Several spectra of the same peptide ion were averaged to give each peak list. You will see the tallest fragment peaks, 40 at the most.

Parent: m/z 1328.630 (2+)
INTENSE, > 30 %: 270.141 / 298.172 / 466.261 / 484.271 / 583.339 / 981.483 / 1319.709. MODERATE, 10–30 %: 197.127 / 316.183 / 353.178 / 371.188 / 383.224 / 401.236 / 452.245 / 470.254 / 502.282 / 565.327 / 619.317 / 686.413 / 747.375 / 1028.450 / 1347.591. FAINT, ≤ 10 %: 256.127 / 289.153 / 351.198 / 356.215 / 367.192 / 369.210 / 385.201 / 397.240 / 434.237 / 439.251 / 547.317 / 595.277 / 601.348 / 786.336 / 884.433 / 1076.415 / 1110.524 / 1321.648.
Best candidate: SVTLTVPGTYGFYC[Carbamidomethyl]EPHQGAGMVGK (90%)
Monoisotopic mass: 2655.2461 Da | Explained intensity: 55% | Bond coverage: 9 of 24
Fragment ions: y4+ at 434.237, y7+ at 619.317, y8+ at 747.375, y9+ at 884.433, y10+ at 981.483, y11+ at 1110.524, y19++ at 1028.450, b4+ at 401.236, b5+ at 502.282, b6+ at 601.348, b3-H2O+ at 270.141, b4-H2O+ at 383.224, b5-H2O+ at 484.271, b6-H2O+ at 583.339, internal-VP at 197.127, internal-PGT at 256.127, internal-TVP at 298.172, internal-TLT at 316.183

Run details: Organism(s): Zea mays. The fragments were produced by CID.